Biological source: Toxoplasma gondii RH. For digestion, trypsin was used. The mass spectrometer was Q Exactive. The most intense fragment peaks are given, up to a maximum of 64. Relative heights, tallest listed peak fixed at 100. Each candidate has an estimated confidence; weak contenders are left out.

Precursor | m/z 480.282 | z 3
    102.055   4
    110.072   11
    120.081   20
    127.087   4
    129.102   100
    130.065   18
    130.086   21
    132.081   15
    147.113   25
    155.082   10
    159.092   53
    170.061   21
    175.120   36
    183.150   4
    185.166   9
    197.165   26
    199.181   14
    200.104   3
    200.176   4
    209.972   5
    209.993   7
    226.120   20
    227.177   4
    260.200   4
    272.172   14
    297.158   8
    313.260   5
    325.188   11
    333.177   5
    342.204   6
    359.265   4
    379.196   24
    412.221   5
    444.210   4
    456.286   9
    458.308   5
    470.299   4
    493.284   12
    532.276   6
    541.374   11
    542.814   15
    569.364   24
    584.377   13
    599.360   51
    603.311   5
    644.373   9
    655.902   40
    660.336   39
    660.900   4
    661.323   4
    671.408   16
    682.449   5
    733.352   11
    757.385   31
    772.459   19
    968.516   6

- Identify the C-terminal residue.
  Residue: lysine (K).

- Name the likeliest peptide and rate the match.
  KVEVLLPGAAQGEK
Estimated confidence: confident

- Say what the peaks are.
  imm E at 102.06, y1-H2O at 129.10, y1-NH3 at 130.09, y1 at 147.11, int(GAA) at 200.10, a2 at 200.18, int(PGA) at 226.12, int(PGAA) at 297.16, y3 at 333.18, int(EVL) at 342.20, y8^2 at 379.20, y4-NH3 at 444.21, b4 at 456.29, y5 at 532.28, a5 at 541.37, b5 at 569.36, y6 at 603.31, y7 at 660.34, b6 at 682.45, y8 at 757.39
Looks chimeric with: WTSPQVIK, 2+, precursor 479.77. Ions: y2 at 260.20, y3 at 359.27, y5 at 584.38, y6 at 671.41, y7 at 772.46